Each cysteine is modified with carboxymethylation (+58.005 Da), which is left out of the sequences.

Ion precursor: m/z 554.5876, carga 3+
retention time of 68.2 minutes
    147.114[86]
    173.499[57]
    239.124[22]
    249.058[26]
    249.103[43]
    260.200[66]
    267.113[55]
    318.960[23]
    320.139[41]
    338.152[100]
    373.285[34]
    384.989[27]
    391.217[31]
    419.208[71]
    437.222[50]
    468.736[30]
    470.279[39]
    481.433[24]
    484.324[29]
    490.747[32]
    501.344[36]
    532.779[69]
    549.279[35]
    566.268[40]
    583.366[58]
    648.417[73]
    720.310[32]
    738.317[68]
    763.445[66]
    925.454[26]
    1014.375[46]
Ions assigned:
  147.11 y1 +K
  260.20 y2 +L
  373.29 y3 +L
  501.34 y4 +Q
  648.42 y5 +F
  763.45 y6 +D
  267.11 b2 +EH
  338.15 b3 +A
  437.22 b4 +V
  566.27 b5 +E
  738.32 b7 +GD
  1014.38 b9 +CD
  484.32 y4-17
  249.10 b2-18
  320.14 b3-18
  419.21 b4-18
  720.31 b7-18
Likeliest peptide: EHAVEGDCDFQLLK (0.99)
PTMs: only the fixed ones
Chemical formula: C71H108N18O26S
Share of listed intensity explained: 65%
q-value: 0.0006
Neutral mass: 1660.741 Da
Residues whose order the peaks leave open: E1-H2, G6-D7

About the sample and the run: Protease: trypsin. Instrument | Orbitrap Fusion.